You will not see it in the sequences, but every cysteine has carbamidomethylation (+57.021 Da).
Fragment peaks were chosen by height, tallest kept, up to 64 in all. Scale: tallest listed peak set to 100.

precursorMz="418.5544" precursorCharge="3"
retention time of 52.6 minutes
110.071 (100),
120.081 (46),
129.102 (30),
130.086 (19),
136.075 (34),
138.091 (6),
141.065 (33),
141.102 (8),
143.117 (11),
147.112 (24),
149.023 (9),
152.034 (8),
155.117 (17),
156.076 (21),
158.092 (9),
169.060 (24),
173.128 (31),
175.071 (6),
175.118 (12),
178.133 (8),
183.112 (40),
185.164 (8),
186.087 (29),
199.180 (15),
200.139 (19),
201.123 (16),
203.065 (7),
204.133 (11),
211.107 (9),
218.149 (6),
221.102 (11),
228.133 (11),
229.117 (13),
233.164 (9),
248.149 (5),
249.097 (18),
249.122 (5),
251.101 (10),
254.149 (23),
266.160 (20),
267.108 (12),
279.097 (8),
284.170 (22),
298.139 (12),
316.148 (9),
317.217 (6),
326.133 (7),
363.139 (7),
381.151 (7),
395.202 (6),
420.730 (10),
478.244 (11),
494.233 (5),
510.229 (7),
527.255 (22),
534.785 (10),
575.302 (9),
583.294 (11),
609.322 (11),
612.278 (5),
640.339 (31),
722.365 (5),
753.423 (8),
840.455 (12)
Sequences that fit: {"ANLDSLLNEHK": "high"}
Modifications: none | Bonds covered: 8 of 10 | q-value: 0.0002
Marked peaks: immonium H = 110.071, y5 = 640.339, y1-H2O = 129.102, b2 = 186.087, b2-NH3 = 169.060, y1 = 147.112, y2 = 284.170, y4 = 527.255, y2-H2O = 266.160, y1-NH3 = 130.086, y7 = 840.455, internal LDS-H2O = 298.139, y10-NH3++ = 583.294, y8++ = 478.244, y9++ = 534.785, y7++ = 420.730, internal LDS = 316.148, a2 = 158.092, y6 = 753.423, internal NEH-H2O = 363.139, internal NEH = 381.151, y4-NH3 = 510.229, y3-H2O = 395.202, internal LNEH = 494.233

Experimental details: The sample was obtained from Brugia malayi. Worm lysis in SDS/DTT, FASP trypsin digestion, optional Fbs1-GYR N-glycopeptide enrichment, PNGase F deglycosylation in 18O water; nanoLC C18 (Aurora 25 cm) 180 min gradient, Q Exactive, top-10 stepped-energy HCD, technical triplicates. Sample conditions: material: microfilariae; time: microfilariae; treatment: PNGase F deglycosylation in 18O water; extract: total tryptic peptides (no enrichment). Protein digestion was performed with trypsin. Fragment spectra were generated by HCD and measured on Q Exactive.